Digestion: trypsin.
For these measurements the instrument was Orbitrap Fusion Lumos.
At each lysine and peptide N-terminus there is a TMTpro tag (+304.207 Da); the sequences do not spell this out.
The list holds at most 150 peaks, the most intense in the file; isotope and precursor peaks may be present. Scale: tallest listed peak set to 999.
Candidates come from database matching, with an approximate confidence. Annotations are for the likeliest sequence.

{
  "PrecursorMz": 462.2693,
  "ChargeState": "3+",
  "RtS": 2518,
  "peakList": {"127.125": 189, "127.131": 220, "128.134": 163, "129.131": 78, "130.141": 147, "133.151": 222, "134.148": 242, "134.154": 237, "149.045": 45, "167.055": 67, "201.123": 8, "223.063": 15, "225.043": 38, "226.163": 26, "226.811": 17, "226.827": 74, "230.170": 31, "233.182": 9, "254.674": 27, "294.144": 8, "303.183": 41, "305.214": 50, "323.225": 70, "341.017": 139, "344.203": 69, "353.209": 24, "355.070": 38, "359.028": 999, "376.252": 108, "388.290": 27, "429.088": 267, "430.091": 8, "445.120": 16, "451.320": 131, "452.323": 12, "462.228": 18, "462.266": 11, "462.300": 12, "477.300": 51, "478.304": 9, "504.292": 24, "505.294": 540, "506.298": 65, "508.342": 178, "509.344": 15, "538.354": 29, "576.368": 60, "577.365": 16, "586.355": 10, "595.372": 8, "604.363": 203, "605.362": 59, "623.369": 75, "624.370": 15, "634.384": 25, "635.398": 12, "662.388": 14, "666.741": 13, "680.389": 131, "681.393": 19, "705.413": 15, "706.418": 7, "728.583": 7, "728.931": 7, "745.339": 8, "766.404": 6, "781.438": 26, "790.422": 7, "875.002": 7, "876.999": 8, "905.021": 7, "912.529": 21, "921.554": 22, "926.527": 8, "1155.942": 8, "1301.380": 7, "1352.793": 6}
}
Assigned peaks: 451.320 y1; 226.163 y1^2+; 508.342 y2; 254.674 y2^2+; 623.369 y3; 680.389 y4; 781.438 y5; 376.252 b1; 505.294 b2; 604.363 b3; 705.413 b4; 605.362 y3-18; 303.183 y3-18^2+; 586.355 b3-18; 477.300 a2; 576.368 a3; 462.266 precursor^3+; 201.123 int(VT); 305.214 tag ion; 127.125 reporter ion; 127.131 reporter ion; 128.134 reporter ion; 129.131 reporter ion; 130.141 reporter ion; 133.151 reporter ion; 134.148 reporter ion; 134.154 reporter ion; 452.323 y1 isotope; 478.304 a2 isotope; 506.298 b2 isotope; 509.344 y2 isotope; 624.370 y3 isotope; 681.393 y4 isotope; 706.418 b4 isotope
Top candidate: AEVTGS[Formyl]GK
Estimated probability: 90%
Monoisotopic mass: 1383.7855 Da; Matched intensity: 60%; Neutral mass: 1383.786 Da; Order taken from the database: none